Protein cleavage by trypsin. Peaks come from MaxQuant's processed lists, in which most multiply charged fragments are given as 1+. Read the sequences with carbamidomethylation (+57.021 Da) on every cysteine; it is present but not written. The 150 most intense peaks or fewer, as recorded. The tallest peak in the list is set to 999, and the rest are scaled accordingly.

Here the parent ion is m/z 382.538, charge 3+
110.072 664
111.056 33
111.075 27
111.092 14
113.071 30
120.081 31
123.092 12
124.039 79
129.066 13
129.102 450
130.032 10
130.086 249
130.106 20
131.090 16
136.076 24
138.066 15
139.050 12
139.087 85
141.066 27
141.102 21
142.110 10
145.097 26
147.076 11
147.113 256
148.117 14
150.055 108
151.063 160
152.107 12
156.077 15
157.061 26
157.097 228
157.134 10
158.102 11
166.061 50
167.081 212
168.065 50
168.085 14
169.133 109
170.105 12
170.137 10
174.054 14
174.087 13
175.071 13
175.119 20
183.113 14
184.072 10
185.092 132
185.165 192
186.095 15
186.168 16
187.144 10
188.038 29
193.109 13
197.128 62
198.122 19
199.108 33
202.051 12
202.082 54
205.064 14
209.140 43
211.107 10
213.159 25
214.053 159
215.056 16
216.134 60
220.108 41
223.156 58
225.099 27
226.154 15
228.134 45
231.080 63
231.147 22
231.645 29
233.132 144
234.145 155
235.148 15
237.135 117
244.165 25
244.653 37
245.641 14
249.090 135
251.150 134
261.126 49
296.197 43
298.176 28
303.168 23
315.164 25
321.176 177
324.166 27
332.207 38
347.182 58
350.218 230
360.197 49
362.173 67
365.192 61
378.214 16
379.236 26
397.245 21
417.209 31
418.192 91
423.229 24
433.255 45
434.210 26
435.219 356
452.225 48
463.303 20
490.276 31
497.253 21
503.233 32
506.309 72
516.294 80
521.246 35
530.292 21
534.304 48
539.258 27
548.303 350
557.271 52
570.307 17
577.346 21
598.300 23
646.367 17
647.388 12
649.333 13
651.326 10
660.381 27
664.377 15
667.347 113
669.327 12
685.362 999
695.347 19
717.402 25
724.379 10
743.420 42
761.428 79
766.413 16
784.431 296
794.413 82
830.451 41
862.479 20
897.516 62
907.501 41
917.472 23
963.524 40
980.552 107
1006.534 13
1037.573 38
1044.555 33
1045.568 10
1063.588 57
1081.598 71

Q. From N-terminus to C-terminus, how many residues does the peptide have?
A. 10 amino acid residues.

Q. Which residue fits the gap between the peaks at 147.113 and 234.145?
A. With a residue mass of 87.032, serine (S) matches the gap of 87.032.

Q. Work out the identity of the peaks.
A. 147.11 y1; 234.15 y2; 321.18 y3; 435.22 y4; 548.30 y5; 685.36 y6; 784.43 y7; 897.52 y8; 1044.56 y9; 249.09 b2; 362.17 b3; 598.30 b5; 129.10 y1-H2O; 130.09 y1-NH3; 216.13 y2-H2O; 303.17 y3-H2O; 417.21 y4-H2O; 418.19 y4-NH3; 530.29 y5-H2O; 667.35 y6-H2O; 766.41 y7-H2O; 980.55 y9-CH4SO; 185.09 b2-CH4SO; 231.08 b2-H2O; 298.18 b3-CH4SO; 397.25 b4-CH4SO; 534.30 b5-CH4SO; 647.39 b6-CH4SO; 761.43 b7-CH4SO; 570.31 a5; 147.08 int(SS-CO); 157.06 int(SS-H2O); 174.09 int(NS-CO); 175.07 int(SS); 184.07 int(NS-H2O); 185.17 int(LV-CO); 202.08 int(NS); 209.14 int(VH-CO); 213.16 int(LV); 223.16 int(HL-CO); 228.13 int(LN); 233.13 int(M(+15.99)L-CO); 237.14 int(VH); 251.15 int(HL); 261.13 int(M(+15.99)L); 315.16 int(LNS); 350.22 int(LVH); 360.20 int(M(+15.99)LV); 365.19 int(HLN); 452.23 int(HLNS); 463.30 int(LVHL); 497.25 int(M(+15.99)LVH); 110.07 imm. H; 111.08 imm. H 13C; 130.11 y1-H2O 13C; 131.09 y1-NH3 13C; 148.12 y1 13C; 186.10 b2-CH4SO 13C; 186.17 int(LV-CO) 13C; 235.15 y2 13C

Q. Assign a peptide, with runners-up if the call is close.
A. {"TM(+15.99)LVHLNSSK": "99%"}

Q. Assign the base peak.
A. The peak at m/z 685.362 is y6: the last 6 residues (HLNSSK), charge 1+.

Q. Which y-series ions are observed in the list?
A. y1, y2, y3, y4, y5, y6, y7, y8 and y9.

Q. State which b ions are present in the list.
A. b2, b3 and b5.